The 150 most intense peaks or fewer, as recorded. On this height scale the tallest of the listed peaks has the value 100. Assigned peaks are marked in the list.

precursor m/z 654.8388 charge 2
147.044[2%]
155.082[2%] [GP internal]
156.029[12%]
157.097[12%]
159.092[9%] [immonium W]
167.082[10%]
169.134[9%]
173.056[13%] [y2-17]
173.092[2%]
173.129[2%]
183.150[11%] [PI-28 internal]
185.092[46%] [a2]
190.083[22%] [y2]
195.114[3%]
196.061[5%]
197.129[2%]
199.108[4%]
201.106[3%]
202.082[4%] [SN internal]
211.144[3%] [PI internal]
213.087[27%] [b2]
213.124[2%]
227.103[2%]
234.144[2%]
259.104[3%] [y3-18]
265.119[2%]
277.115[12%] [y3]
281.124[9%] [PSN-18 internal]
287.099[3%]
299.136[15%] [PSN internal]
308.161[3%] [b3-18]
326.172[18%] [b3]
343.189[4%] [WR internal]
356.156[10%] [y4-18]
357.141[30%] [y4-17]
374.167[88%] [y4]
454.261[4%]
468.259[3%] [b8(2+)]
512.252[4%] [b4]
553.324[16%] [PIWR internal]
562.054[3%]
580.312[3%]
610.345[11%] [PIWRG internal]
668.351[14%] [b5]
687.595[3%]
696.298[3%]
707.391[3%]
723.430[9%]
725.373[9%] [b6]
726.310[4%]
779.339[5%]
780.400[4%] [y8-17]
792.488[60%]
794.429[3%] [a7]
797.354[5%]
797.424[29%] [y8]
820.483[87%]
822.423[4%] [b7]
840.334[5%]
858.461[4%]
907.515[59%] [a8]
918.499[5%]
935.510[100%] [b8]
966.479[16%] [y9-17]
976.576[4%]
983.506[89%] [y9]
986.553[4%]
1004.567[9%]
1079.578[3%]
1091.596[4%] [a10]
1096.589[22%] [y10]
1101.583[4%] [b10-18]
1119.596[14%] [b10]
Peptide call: DPIWRGPLPSNG
Confidence: 99%
Modified residues: none | Theoretical neutral mass: 1307.6622 Da | Error: +0.6 ppm | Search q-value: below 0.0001 | Protein's organism: Mus musculus | Precursor neutral mass: 1307.663 Da | Order not fixed by the main ion series: D1-P2, N11-G12

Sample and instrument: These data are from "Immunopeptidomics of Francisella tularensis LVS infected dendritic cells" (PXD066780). The peptides under study were measured in the absence of a protease digestion step. Measured on Q Exactive.